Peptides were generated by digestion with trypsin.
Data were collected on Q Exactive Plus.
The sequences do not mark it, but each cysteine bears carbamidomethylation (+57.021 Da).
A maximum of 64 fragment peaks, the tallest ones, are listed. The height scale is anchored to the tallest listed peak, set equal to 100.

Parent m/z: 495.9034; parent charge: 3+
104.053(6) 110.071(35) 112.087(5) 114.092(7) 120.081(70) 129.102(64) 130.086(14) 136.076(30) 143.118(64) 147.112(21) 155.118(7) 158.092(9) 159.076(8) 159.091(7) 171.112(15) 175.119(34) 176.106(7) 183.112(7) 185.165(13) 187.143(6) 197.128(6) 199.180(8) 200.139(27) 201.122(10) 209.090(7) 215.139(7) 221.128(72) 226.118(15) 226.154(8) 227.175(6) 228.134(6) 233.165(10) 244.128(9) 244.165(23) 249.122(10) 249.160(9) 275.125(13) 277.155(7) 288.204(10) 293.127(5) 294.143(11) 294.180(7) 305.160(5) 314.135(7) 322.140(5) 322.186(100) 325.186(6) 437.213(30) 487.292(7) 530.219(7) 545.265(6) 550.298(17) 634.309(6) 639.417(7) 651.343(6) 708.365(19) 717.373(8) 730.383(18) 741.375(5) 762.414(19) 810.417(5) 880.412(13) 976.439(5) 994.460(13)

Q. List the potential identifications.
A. TFDKNGDGTIDFR
Reliability: 99%
Next best: n/a

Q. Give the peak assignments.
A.
m/z 112.087: imm R-NH3
m/z 120.081: imm F
m/z 158.092: y1-NH3
m/z 175.119: y1
m/z 221.128: a2
m/z 249.122: b2
m/z 305.160: y2-NH3
m/z 322.186: y2
m/z 437.213: y3
m/z 550.298: y4
m/z 651.343: y5
m/z 708.365: y6
m/z 880.412: y8
m/z 976.439: y9-H2O
m/z 994.460: y9

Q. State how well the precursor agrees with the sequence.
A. Calc. m/z 495.9038, error -0.8 ppm.

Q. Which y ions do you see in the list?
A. y1, y2, y3, y4, y5, y6, y8 and y9.